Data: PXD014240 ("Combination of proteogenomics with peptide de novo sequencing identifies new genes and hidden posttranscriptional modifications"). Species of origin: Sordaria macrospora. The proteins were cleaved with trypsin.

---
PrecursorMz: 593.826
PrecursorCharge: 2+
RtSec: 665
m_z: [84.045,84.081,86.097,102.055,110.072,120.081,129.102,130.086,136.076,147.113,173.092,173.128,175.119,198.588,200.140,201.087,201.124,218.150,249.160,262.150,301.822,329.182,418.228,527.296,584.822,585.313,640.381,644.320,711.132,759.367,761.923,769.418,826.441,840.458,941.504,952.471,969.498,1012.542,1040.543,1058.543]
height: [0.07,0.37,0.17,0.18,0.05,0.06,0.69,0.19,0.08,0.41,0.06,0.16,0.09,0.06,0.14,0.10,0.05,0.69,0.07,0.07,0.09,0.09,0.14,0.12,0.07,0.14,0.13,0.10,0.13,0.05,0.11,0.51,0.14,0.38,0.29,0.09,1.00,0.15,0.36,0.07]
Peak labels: 147.113 [y1] | 218.150 [y2] | 418.228 [y4] | 527.296 [b4] | 640.381 [b5] | 769.418 [b6] | 840.458 [b7] | 969.498 [b8] | 1040.543 [b9] | 129.102 [y1-18] | 130.086 [y1-17] | 200.140 [y2-18] | 201.124 [y2-17] | 329.182 [y3-18] | 1012.542 [y9-18] | 952.471 [b8-17] | 941.504 [a8] | 584.822 [p-18^2+] | 585.313 [p-17^2+] | 173.092 [int. EA-28] | 201.087 [int. EA] | 84.045 [imm(E-18)] | 84.081 [imm(K-17)] | 86.097 [imm(L/I)] | 102.055 [imm(E)]
Leading candidate: RIQELEAEAK, probability 0.99
Molecular formula: C50H87N15O18
Calculated mass: 1185.6354 Da
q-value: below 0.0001